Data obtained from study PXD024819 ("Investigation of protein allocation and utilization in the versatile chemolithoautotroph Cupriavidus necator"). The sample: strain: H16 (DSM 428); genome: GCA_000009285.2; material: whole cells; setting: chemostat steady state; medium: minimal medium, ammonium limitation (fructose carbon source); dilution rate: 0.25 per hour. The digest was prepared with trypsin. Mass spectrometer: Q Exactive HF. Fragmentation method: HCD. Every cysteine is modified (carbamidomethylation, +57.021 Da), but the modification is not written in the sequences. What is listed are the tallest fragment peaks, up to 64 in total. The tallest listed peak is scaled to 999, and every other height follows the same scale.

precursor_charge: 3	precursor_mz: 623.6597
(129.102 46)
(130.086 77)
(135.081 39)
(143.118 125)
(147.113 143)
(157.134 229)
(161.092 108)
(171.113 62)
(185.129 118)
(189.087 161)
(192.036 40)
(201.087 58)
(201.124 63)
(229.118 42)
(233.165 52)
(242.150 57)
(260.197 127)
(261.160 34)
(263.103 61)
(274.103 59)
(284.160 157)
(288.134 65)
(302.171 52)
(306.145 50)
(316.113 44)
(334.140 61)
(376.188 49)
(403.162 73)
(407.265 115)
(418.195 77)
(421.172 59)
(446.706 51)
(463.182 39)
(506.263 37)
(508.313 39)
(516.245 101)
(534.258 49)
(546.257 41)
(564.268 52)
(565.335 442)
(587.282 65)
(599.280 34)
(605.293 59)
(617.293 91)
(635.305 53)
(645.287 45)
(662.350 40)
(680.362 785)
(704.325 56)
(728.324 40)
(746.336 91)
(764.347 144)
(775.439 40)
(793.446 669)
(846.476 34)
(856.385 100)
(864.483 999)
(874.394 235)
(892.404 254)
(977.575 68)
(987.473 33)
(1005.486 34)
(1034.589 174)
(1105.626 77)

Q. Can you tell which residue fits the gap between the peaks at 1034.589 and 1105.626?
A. Gap: 71.037 | Match: alanine (A) | Residue mass: 71.037

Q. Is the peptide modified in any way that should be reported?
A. No, none.

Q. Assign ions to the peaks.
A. 147.113 = y1, 260.197 = y2, 407.265 = y3, 508.313 = y4, 565.335 = y5, 680.362 = y6, 793.446 = y7, 864.483 = y8, 977.575 = y9, 1034.589 = y10, 1105.626 = y11, 189.087 = b2, 302.171 = b3, 564.268 = b5, 635.305 = b6, 764.347 = b7, 892.404 = b9, 1005.486 = b10, 129.102 = y1-H2O, 130.086 = y1-NH3, 662.350 = y6-H2O, 775.439 = y7-H2O, 846.476 = y8-H2O, 284.160 = b3-H2O, 546.257 = b5-H2O, 617.293 = b6-H2O, 746.336 = b7-H2O, 874.394 = b9-H2O, 987.473 = b10-H2O, 161.092 = a2, 143.118 = int GI-CO, 157.134 = int IA-CO, 171.113 = int GI, 185.129 = int IA, 201.087 = int AE, 201.124 = int SI, 229.118 = int LD, 233.165 = int IF-CO, 242.150 = int AGI, 261.160 = int IF, 263.103 = int FD, 274.103 = int DGT, 288.134 = int GTF-H2O, 306.145 = int GTF, 316.113 = int DAE, 334.140 = int FDA, 376.188 = int IFD, 421.172 = int DGTF, 463.182 = int FDAE

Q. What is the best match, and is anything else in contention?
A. TSIFDAEAGIALDGTFIK
Match confidence: high, 99%

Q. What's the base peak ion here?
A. The peak at m/z 864.483 is the ion y8, which here means the last 8 residues (ALDGTFIK), charge 1+.

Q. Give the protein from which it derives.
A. Glyceraldehyde-3-phosphate dehydrogenase (gapA, Q0K700), residues 291 to 308.

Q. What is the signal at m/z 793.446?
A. Ion: y7. m/z: 793.446. Corresponds to the last 7 residues (LDGTFIK), charge 1+.

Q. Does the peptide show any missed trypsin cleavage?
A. None were missed.